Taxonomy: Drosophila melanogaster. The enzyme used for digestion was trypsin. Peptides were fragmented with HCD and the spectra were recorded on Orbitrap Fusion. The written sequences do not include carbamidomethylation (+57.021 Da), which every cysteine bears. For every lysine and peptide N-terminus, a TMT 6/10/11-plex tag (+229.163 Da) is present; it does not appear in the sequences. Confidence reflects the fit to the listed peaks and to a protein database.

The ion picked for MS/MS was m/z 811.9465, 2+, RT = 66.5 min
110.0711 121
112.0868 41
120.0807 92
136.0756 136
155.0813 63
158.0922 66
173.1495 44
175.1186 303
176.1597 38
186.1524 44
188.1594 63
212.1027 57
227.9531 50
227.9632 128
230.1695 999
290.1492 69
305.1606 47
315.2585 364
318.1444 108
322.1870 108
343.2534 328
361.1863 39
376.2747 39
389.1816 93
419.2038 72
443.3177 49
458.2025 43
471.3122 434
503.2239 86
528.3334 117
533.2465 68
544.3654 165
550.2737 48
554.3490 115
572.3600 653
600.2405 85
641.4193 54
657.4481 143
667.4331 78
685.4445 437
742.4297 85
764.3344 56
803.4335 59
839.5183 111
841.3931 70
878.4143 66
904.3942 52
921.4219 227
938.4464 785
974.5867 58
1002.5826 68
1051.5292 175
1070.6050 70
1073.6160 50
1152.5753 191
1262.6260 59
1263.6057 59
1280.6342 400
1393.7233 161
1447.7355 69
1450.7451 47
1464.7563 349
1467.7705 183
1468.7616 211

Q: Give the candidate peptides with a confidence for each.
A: IQTIPGYANNFR, 0.99

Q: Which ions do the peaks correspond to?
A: [(230.1695, "cleaved tag"), (938.4464, "y8"), (572.3600, "b3"), (685.4445, "b4"), (471.3122, "b2"), (1280.6342, "y11"), (315.2585, "a1"), (343.2534, "b1"), (175.1186, "y1"), (921.4219, "y8-NH3"), (1152.5753, "y10"), (1051.5292, "y9"), (544.3654, "a3"), (657.4481, "a4"), (136.0756, "immonium Y"), (554.3490, "b3-H2O"), (839.5183, "b6"), (318.1444, "int. PGY"), (322.1870, "y2"), (389.1816, "int. PGYA"), (120.0807, "immonium F"), (503.2239, "int. PGYAN"), (667.4331, "b4-H2O"), (419.2038, "y3-NH3"), (841.3931, "y7"), (1002.5826, "b7"), (533.2465, "y4-NH3"), (158.0922, "y1-NH3"), (155.0813, "int. PG"), (803.4335, "parent-NH3^2+"), (1262.6260, "y11-H2O"), (1263.6057, "y11-NH3"), (974.5867, "a7"), (1073.6160, "b8"), (443.3177, "a2"), (550.2737, "y4"), (305.1606, "y2-NH3"), (112.0868, "immonium R-NH3")]

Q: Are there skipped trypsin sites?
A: Missed cleavages: none.

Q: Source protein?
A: Phosphate carrier protein, mitochondrial (Mpcp2, Q9XZE4), residues 187 to 198.

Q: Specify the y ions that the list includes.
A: y1, y2, y4, y7, y8, y9, y10 and y11.

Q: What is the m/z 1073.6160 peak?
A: m/z 1073.6160: b8, the first 8 residues (IQTIPGYA), charge 1+.